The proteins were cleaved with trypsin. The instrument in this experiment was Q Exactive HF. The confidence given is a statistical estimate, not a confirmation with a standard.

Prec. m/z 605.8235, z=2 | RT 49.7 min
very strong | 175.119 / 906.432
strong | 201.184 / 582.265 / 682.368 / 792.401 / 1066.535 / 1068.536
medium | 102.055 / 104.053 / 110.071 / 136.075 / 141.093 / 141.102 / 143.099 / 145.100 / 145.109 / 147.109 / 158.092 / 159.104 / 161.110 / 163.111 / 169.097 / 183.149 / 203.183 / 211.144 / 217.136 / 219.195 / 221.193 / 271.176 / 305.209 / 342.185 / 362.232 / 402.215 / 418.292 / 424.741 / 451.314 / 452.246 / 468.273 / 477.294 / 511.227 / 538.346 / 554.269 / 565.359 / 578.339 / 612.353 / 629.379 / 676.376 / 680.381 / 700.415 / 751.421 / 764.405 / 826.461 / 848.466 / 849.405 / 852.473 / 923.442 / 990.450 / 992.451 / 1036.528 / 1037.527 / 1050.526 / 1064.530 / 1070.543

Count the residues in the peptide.
8 amino acid residues.

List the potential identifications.
[+304.2054]-GC[+45.9877]APIMLR, very high, 99%

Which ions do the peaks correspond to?
  175.12 y1 +R
  629.38 y5
  700.42 y6 +A
  849.41 y7 +C[+45.9877]
  362.23 b1 +[+304.2054]-G
  511.23 b2 +C[+45.9877]
  582.27 b3 +A
  792.40 b5 +PI
  923.44 b6 +M
  1036.53 b7 +L
  158.09 y1-17
  271.18 y2-17
  402.22 y3-17
  612.35 y5-17
  554.27 a3
  764.41 a5
  342.19 int. PIM
  104.05 Imm-M
  305.21 cleaved tag

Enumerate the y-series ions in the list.
y1, y5, y6 and y7.